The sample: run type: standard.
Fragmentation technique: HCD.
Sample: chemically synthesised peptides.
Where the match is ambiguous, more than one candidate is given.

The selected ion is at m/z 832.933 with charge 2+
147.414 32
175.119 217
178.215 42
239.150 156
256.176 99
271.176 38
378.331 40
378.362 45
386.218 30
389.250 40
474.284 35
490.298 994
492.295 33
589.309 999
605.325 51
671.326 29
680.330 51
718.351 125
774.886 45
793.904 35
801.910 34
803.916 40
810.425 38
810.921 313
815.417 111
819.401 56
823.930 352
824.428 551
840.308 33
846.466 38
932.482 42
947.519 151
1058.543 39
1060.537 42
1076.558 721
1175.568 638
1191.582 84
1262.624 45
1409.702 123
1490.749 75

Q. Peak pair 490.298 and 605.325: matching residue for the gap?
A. Difference 115.027, in line with aspartate (D) (residue mass 115.027).

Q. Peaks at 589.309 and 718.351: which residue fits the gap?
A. The gap amounts to 129.042; the matching residue is glutamate (E) at residue mass 129.043.

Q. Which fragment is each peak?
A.
175.119 → y1
239.150 → b2-NH3
256.176 → b2
271.176 → y2-NH3
386.218 → b3-NH3
389.250 → y3
474.284 → b4
490.298 → y4
589.309 → b5
605.325 → y5
680.330 → b12-H2O(2+)
718.351 → b6
774.886 → y13-NH3(2+)
819.401 → b7
823.930 → precursor-H2O(2+)
824.428 → precursor-NH3(2+)
846.466 → y7
932.482 → b8
947.519 → y8
1058.543 → y9-H2O
1060.537 → b9
1076.558 → y9
1175.568 → b10
1191.582 → y10
1262.624 → y11
1409.702 → y12
1490.749 → b13

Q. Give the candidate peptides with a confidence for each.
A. VRFADETLQDTTLR (0.99)

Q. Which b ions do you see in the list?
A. b2, b4, b5, b6, b7, b8, b9, b10 and b13.

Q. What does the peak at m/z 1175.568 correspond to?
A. Ion b10 is the peak at m/z 1175.568: the first 10 residues (VRFADETLQD), charge 1+.